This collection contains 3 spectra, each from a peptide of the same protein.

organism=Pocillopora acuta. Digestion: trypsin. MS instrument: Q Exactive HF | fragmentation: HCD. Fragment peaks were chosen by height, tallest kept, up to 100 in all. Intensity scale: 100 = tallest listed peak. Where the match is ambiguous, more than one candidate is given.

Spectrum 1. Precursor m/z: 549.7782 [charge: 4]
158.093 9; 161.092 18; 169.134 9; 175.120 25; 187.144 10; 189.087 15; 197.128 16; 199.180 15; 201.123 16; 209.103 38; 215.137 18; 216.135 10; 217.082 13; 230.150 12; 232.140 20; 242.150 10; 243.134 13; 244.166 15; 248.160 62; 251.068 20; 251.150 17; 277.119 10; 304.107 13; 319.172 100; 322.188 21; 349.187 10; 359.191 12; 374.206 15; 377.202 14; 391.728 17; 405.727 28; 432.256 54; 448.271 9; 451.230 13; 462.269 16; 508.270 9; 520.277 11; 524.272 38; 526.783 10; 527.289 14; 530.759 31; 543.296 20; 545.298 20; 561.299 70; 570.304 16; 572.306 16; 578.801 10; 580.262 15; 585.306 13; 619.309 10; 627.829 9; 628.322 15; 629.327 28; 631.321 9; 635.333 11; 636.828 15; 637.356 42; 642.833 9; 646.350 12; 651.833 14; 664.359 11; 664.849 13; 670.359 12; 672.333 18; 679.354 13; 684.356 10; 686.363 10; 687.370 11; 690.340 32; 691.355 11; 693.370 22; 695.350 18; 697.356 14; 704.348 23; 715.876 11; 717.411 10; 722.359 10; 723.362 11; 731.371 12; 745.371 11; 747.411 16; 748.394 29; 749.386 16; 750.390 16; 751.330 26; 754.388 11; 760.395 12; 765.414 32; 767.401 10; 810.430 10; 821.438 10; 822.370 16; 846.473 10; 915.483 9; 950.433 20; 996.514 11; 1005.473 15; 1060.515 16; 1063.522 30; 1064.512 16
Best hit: AHLEEGNAQLKSEVEELGSR 99%
Fragment matches:
m/z 158.093: y1-NH3
m/z 175.120: y1
m/z 209.103: b2
m/z 319.172: y3
m/z 322.188: b3
m/z 432.256: y4
m/z 451.230: b4
m/z 543.296: y5-H2O
m/z 561.299: y5
m/z 580.262: b5
m/z 631.321: b12-NH3(2+)
m/z 672.333: y6-H2O
m/z 679.354: y12-NH3(2+)
m/z 690.340: y6
m/z 695.350: b13-H2O(2+)
m/z 704.348: b13(2+)
m/z 745.371: b14-NH3(2+)
m/z 751.330: b7
m/z 822.370: b8
m/z 950.433: b9
m/z 1005.473: y9
m/z 1063.522: b10

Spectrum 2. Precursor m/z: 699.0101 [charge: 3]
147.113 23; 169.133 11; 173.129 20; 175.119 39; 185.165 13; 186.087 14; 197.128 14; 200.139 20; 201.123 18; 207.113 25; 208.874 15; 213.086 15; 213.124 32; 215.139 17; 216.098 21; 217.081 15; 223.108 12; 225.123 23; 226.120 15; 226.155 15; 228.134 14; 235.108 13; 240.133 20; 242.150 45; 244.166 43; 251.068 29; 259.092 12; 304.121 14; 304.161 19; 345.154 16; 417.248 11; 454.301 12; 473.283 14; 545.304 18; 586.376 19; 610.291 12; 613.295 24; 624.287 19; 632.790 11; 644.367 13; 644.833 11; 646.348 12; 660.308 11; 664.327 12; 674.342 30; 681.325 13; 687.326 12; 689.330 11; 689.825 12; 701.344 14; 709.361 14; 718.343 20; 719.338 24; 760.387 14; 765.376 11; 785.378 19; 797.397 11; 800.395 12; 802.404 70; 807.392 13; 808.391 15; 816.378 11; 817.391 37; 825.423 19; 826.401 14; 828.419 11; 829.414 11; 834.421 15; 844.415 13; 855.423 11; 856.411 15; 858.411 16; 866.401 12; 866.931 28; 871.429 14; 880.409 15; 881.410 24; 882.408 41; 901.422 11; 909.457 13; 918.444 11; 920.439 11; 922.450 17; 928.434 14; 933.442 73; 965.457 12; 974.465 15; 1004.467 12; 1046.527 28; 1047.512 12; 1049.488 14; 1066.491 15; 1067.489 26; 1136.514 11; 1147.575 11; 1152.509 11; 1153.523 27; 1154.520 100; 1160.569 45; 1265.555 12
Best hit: FSQVSEEKNIMQEQLER 99%
Fragment matches:
m/z 175.119: y1
m/z 207.113: a2
m/z 235.108: b2
m/z 304.161: y2
m/z 345.154: b3-H2O
m/z 417.248: y3
m/z 545.304: y4
m/z 644.833: y10(2+)
m/z 660.308: b6-H2O
m/z 674.342: y5
m/z 709.361: y11(2+)
m/z 765.376: y12-NH3(2+)
m/z 785.378: y6-NH3
m/z 802.404: y6
m/z 808.391: y13-H2O(2+)
m/z 817.391: y13(2+)
m/z 858.411: y14-NH3(2+)
m/z 866.931: y14(2+)
m/z 922.450: y15-NH3(2+)
m/z 933.442: y7
m/z 965.457: y16-H2O(2+)
m/z 974.465: y16(2+)
m/z 1046.527: y8
m/z 1049.488: b9
m/z 1160.569: y9

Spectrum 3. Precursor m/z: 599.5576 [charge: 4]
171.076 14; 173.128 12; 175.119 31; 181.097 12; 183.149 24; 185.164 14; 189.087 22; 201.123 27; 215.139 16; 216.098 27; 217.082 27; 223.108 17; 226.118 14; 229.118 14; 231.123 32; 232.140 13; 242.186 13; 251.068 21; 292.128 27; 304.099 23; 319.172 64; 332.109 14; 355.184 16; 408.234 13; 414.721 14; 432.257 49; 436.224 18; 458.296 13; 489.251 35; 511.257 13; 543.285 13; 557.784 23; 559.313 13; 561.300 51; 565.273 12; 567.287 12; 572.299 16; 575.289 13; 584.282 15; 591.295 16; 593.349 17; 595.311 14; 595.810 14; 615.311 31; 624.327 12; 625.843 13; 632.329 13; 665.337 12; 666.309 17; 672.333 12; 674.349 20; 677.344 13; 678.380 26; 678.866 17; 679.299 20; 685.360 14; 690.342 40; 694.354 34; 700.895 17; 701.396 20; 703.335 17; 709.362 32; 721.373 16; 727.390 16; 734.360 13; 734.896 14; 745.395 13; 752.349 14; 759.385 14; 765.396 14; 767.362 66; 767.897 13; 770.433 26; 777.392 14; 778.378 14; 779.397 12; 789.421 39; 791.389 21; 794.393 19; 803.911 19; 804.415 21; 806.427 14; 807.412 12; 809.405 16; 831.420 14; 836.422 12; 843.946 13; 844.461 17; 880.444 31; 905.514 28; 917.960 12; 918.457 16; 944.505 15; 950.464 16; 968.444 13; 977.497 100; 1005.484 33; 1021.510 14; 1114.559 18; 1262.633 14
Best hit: AKAHLEEGNAQLKSEVEELGSR 90%
Fragment matches:
m/z 175.119: y1
m/z 319.172: y3
m/z 408.234: b4
m/z 432.257: y4
m/z 511.257: b10(2+)
m/z 543.285: y5-H2O
m/z 561.300: y5
m/z 567.287: y10(2+)
m/z 575.289: b11(2+)
m/z 595.311: p-NH3(4+)
m/z 615.311: y11-NH3(2+)
m/z 672.333: y6-H2O
m/z 678.866: y12-H2O(2+)
m/z 690.342: y6
m/z 779.397: b7
m/z 789.421: y7
m/z 803.911: b15(2+)
m/z 804.415: b15(2+) iso1
m/z 836.422: b8
m/z 917.960: b17(2+)
m/z 918.457: y8
m/z 950.464: b9
m/z 1005.484: y9
m/z 1021.510: b10
m/z 1262.633: b12

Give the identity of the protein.
Myosin motor domain-containing protein (pdam_00005731, A0A3M6UZZ8, Pocillopora damicornis).